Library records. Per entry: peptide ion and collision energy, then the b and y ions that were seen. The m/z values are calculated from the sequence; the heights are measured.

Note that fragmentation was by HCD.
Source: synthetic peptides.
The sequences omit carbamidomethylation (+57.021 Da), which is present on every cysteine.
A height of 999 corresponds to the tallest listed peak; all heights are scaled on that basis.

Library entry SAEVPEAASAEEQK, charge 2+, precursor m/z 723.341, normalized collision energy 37
147.113 30 y1
159.076 849 b2
275.171 80 y2
288.119 999 b3
387.187 40 b4
404.214 50 y3
530.251 80 y10^2
533.257 100 y4
604.294 100 y5
691.326 160 y6
762.363 130 y7
833.400 210 y8
962.443 100 y9
1042.469 40 b11
1059.495 500 y10
1158.564 20 y11

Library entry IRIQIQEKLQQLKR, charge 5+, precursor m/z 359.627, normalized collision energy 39
175.119 999 y1
208.653 13 y3^2
270.192 753 b2
303.214 311 y2
336.711 13 y5^2
383.277 78 b3
393.253 39 y6^2
416.298 272 y3
457.301 65 y7^2
511.335 169 b4
521.822 13 y8^2
544.357 285 y4
672.415 337 y5
785.499 260 y6
913.594 65 y7
1042.637 26 y8

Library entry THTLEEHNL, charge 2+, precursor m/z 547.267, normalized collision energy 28
239.114 999 b2
246.145 130 y2
340.162 150 b3
383.204 130 y3
424.698 200 b7^2
453.246 30 b4
481.720 420 b8^2
496.743 230 y8^2
512.246 90 y4
582.288 100 b5
641.289 90 y5
711.331 110 b6
754.373 160 y6
848.390 80 b7
855.421 629 y7

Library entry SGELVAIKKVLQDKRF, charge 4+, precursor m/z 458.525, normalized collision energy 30
145.061 330 b2
166.086 120 y1
274.103 140 b3
322.187 50 y2
347.188 20 y5^2
387.187 40 b4
387.908 20 y9^3
403.730 50 y6^2
425.603 70 y10^3
449.282 310 y11^3
450.282 340 y3
453.264 60 y7^2
482.305 509 y12^3
517.311 170 y8^2
520.000 509 y13^3
563.014 230 y14^3
565.309 100 y4
581.359 330 y9^2
582.021 669 y15^3
637.901 290 y10^2
673.419 999 y11^2
693.368 120 y5
722.954 490 y12^2
779.496 140 y13^2
806.452 110 y6
905.520 80 y7
1033.615 60 y8
1161.710 20 y9

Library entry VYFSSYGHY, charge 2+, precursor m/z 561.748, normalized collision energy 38
182.081 260 y1
263.139 420 b2
270.116 30 y4^2
319.140 999 y2
376.162 609 y3
410.207 20 b3
539.225 220 y4
626.257 260 y5
713.289 470 y6
860.357 470 y7
1023.421 90 y8

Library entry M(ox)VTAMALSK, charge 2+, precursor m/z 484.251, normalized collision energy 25
147.113 50 y1
234.145 110 y2
247.111 300 b2
347.229 50 y3
348.159 80 b3
361.199 20 y7^2
418.266 90 y4
549.307 110 y5
620.344 210 y6
721.391 999 y7
734.358 20 b7
820.460 100 y8